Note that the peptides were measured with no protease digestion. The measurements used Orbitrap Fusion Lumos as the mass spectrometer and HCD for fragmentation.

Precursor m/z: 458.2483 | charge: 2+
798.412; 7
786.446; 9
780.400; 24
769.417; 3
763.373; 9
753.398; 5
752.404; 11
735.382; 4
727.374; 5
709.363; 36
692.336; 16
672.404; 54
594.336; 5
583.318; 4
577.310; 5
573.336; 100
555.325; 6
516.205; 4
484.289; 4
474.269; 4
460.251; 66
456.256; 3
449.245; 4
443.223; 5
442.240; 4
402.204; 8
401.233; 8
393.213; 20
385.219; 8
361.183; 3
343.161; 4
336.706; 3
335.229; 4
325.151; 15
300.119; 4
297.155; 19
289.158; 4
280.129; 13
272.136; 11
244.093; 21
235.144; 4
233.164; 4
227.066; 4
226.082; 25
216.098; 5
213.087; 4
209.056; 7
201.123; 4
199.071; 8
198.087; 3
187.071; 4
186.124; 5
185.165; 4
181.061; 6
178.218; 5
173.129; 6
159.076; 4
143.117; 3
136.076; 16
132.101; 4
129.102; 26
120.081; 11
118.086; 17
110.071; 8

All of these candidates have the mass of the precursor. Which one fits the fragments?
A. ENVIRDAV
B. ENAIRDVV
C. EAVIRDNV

Final answer: A, ENVIRDAV.

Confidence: secure, 99%
Assignments:
ion	m/z
y1	118.086
internal DA-CO	159.076
internal DA	187.071
a2	216.098
b2-H2O	226.082
b2-NH3	227.066
b2	244.093
internal RD	272.136
b3-H2O	325.151
y6(2+)	336.706
b3	343.161
internal IRD	385.219
y4-H2O	442.240
y4-NH3	443.223
parent-H2O(2+)	449.245
internal IRDA	456.256
y4	460.251
internal VIRD	484.289
y5-H2O	555.325
y5	573.336
b5-H2O	594.336
y6	672.404
b6-H2O	709.363
b6	727.374
y7-NH3	769.417
b7-H2O	780.400
y7	786.446
b7	798.412